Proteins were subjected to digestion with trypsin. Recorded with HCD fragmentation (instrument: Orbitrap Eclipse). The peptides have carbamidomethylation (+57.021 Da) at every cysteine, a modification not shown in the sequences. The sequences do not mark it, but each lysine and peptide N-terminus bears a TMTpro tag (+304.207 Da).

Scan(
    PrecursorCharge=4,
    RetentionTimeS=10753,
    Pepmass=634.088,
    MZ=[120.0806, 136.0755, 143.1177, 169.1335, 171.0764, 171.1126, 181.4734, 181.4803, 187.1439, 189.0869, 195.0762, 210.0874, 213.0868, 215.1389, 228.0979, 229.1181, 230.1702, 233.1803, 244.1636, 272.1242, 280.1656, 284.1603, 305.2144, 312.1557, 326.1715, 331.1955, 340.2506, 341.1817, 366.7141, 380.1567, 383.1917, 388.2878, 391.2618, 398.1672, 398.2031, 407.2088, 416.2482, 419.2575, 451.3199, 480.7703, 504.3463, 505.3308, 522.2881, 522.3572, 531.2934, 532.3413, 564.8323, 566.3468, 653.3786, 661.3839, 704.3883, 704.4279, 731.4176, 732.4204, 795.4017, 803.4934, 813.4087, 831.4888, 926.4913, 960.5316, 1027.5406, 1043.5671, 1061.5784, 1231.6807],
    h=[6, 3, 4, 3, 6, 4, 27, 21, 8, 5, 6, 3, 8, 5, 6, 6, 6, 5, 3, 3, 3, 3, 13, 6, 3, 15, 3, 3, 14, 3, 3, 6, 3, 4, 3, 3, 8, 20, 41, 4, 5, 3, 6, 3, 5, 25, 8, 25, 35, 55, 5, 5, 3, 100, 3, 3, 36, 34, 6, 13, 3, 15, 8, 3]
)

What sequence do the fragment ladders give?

Precursor at m/z 634.088 and 4+, hence neutral mass 2532.323 Da.

y-ion ladder, read starting at the C-terminus, from H2O plus a proton (19.018):
y1 451.3199: +432.3021 = K(+304.21)
y2 566.3468: +115.0269 = D
y3 653.3786: +87.0318 = S
y4 813.4087: +160.0301 = C(+57.02)
y5 926.4913: +113.0826 = L/I
y6 1027.5406: +101.0493 = T
From: last y ion; to: whole peptide (MH+); difference: 1505.79 = unidentified residues

b series, read from the N-terminus, starting from a proton (1.007):
b1 419.2575: +418.2502 = N with the terminal +304.21
b2 532.3413: +113.0838 = L/I
b3 661.3839: +129.0426 = E
b4 732.4204: +71.0365 = A
b5 831.4888: +99.0684 = V
b6 960.5316: +129.0428 = E
b7 1061.5784: +101.0468 = T
b9 1231.6807: +170.1023 = a gap, perhaps A + V, or G + L/I

The complement of y 1027.5406 lies 275.12 from b 1231.6807: a gap, perhaps F + Q

Combined: NLEAVET<gap 170.1023><gap 275.12>TLCSDK. These steps give only the mass of each gap. I and L are not distinguished.

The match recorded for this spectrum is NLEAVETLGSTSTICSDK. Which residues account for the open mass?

LG weighs 170.106, for the gap of 170.1023.
STS weighs 275.112, for the gap of 275.12.
Total: 2532.324 Da calculated, 2532.323 Da from the precursor.

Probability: 99%
Explained peaks: 143.1177: int AV-CO; 171.0764: int ST-H2O; 171.1126: int AV; 187.1439: int TL-CO; 189.0869: int ST; 215.1389: int TL; 229.1181: int VE; 305.2144: intact tag; 391.2618: a1; 398.2031: y4-H2O²⁺; 407.2088: y4²⁺; 419.2575: b1; 451.3199: y1; 504.3463: a2; 532.3413: b2; 566.3468: y2; 653.3786: y3; 661.3839: b3; 704.4279: a4; 732.4204: b4; 795.4017: y4-H2O; 803.4934: a5; 813.4087: y4; 831.4888: b5; 926.4913: y5; 960.5316: b6; 1027.5406: y6; 1043.5671: b7-H2O; 1061.5784: b7; 1231.6807: b9